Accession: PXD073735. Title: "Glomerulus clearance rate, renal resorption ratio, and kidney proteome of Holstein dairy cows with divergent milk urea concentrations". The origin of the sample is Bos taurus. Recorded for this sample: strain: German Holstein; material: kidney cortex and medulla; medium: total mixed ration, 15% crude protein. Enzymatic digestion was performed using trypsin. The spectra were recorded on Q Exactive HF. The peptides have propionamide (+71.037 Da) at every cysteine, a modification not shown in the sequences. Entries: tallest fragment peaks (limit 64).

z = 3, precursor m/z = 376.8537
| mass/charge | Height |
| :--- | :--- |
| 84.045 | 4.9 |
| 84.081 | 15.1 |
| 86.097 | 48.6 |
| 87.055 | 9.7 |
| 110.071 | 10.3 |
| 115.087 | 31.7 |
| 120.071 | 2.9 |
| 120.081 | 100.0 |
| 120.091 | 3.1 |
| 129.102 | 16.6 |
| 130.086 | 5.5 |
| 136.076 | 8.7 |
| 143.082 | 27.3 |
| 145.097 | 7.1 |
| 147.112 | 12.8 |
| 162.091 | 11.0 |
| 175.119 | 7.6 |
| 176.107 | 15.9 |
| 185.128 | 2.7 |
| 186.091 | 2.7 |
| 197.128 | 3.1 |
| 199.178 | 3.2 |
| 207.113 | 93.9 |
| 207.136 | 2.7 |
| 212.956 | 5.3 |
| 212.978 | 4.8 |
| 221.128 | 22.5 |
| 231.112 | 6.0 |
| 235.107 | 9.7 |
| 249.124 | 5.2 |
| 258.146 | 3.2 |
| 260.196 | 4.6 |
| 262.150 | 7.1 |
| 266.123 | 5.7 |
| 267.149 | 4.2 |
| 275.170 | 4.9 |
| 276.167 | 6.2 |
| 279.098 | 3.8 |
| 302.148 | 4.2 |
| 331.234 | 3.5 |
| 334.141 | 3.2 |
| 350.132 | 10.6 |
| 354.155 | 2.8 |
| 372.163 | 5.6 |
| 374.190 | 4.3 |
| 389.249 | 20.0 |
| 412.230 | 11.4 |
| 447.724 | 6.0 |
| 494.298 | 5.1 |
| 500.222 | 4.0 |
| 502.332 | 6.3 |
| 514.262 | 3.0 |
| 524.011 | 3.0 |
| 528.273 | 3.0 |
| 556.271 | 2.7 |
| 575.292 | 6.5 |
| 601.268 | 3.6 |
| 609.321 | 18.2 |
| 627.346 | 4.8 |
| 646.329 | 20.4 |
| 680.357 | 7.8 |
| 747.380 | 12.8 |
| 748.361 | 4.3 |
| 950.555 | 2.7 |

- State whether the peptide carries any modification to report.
  Negative.

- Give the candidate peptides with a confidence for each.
  SFFTAYHQK (99%)

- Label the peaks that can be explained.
  120.081 -> F immonium; 207.113 -> a2; 221.128 -> int FT-28; 646.329 -> y5; 129.102 -> y1-18; 84.081 -> K-17 immonium; 147.112 -> y1; 747.380 -> y6; 412.230 -> y3; 110.071 -> H immonium; 235.107 -> b2; 136.076 -> Y immonium; 575.292 -> y4; 231.112 -> int FT-18; 447.724 -> y7^2; 266.123 -> int HQ; 372.163 -> int AYH; 130.086 -> y1-17; 249.124 -> int FT; 84.045 -> Q-17 immonium; 275.170 -> y2; 374.190 -> y6^2; 500.222 -> int AYHQ; 258.146 -> y2-17